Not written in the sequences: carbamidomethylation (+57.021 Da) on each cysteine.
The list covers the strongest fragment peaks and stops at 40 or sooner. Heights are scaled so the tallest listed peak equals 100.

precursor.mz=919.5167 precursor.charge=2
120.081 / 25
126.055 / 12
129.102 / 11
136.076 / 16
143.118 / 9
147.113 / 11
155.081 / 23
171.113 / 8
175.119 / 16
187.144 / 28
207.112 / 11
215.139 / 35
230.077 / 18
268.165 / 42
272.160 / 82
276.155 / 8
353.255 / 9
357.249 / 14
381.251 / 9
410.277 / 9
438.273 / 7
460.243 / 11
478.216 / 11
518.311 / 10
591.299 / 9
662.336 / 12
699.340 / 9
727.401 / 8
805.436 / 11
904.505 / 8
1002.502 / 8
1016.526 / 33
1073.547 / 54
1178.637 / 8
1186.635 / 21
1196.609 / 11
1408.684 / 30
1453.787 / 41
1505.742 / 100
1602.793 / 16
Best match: TLGLPGLLGPGSLALSDEK (prob. 0.99)
Elemental formula: C82H140N20O27 | Precursor mass error: -0.5 ppm | Matched intensity: 58% | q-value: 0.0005 | Observed mass: 1837.019 Da | Peptide ends: one end was not made by the enzyme
Fragment matches: y1-H2O = 129.102; internal LG-CO = 143.118; y1 = 147.113; internal PG = 155.081; internal LG = 171.113; a2 = 187.144; b2 = 215.139; internal GLP = 268.165; b3 = 272.160; y2 = 276.155; internal LGLP = 381.251; internal PGLLG = 438.273; y9++ = 460.243; y4 = 478.216; y5 = 591.299; y6 = 662.336; y15++ = 727.401; y10 = 1016.526; y11 = 1073.547; y12 = 1186.635; y15 = 1453.787

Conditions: The study covers Spodoptera frugiperda and Trichoplusia ni. Conditions of this sample: strain: Sf21; material: cells; extract: tryptic peptides, high pH reversed-phase prefractionated; method: MaxQuant Andromeda peak list, HCD FTMS. The peptides come from proteins digested with trypsin. Fragment m/z values are singly charged equivalents where a charge could be assigned, and as recorded otherwise.